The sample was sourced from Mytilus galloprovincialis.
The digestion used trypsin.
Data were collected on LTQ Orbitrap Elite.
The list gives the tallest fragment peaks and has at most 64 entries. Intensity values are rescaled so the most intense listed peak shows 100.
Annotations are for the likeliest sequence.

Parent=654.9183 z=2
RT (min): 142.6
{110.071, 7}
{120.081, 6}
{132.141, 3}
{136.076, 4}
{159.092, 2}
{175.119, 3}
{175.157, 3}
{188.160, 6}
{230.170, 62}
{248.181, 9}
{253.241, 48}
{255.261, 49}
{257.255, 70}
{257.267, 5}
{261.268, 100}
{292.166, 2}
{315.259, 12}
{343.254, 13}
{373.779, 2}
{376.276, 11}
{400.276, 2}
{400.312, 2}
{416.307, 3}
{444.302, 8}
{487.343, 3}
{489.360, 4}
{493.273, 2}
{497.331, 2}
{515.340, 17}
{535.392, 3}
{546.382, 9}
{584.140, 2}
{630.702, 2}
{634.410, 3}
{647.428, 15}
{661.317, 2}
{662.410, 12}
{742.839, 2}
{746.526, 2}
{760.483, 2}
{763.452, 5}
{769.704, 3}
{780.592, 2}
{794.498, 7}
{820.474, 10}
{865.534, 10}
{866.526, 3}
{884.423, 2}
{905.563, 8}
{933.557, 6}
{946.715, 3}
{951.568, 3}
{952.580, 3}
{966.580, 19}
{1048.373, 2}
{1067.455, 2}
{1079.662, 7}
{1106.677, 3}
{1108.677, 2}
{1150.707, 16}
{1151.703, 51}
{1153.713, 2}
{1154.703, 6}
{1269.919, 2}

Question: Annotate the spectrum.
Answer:
- 376.276: y1
- 489.360: y2
- 546.382: y3
- 647.428: y4
- 794.498: y5
- 865.534: y6
- 966.580: y7
- 343.254: b1
- 444.302: b2
- 515.340: b3
- 662.410: b4
- 763.452: b5
- 820.474: b6
- 933.557: b7
- 497.331: b3-H2O
- 315.259: a1
- 416.307: a2
- 487.343: a3
- 634.410: a4
- 905.563: a7
- 120.081: F immonium
- 230.170: whole tag

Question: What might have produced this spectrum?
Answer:
  (+229.16)-LTAFTGLK(+229.16)	99%